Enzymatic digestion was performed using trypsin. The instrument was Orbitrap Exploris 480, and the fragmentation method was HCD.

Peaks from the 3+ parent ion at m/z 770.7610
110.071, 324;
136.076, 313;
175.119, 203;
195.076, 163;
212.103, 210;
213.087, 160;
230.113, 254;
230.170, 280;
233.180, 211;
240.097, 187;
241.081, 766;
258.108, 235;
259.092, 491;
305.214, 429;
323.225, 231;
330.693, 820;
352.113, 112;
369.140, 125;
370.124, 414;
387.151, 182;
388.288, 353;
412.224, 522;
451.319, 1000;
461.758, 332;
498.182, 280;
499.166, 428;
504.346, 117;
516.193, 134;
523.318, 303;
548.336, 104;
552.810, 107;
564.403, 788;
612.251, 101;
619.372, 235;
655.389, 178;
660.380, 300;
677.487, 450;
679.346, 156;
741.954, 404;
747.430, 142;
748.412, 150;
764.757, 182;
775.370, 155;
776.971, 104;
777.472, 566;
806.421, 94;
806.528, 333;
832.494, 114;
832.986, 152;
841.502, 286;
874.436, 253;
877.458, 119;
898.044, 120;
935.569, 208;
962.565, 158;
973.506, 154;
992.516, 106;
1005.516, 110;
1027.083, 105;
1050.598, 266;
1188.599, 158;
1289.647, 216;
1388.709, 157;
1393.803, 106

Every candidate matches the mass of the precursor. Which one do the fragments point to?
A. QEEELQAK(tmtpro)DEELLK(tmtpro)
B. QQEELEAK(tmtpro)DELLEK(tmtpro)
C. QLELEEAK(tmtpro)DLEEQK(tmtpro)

Choose A, QEEELQAK(tmtpro)DEELLK(tmtpro). Totals of matched b and y ions: 15 for A, 6 for B and 1 for C.

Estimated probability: 99%
Matched peaks:
* 230.11 = a2
* 240.10 = b2-H2O
* 241.08 = b2-NH3
* 258.11 = b2
* 259.09 = internal EE
* 305.21 = cleaved tag
* 369.14 = b3-H2O
* 370.12 = b3-NH3
* 387.15 = b3
* 451.32 = y1
* 498.18 = b4-H2O
* 499.17 = b4-NH3
* 504.35 = internal AK(tmtpro)
* 516.19 = b4
* 548.34 = internal K(tmtpro)D
* 564.40 = y2
* 612.25 = b5-NH3
* 619.37 = internal AK(tmtpro)D
* 677.49 = y3
* 679.35 = b9-H2O^2+
* 741.95 = y7^2+
* 747.43 = internal QAK(tmtpro)D
* 748.41 = internal AK(tmtpro)DE
* 764.76 = parent-H2O^3+
* 777.47 = y8^2+
* 806.42 = internal K(tmtpro)DEE
* 806.53 = y4
* 832.49 = y9-H2O^2+
* 832.99 = y9-NH3^2+
* 841.50 = y9^2+
* 898.04 = y10^2+
* 935.57 = y5
* 962.57 = y11^2+
* 1027.08 = y12^2+
* 1050.60 = y6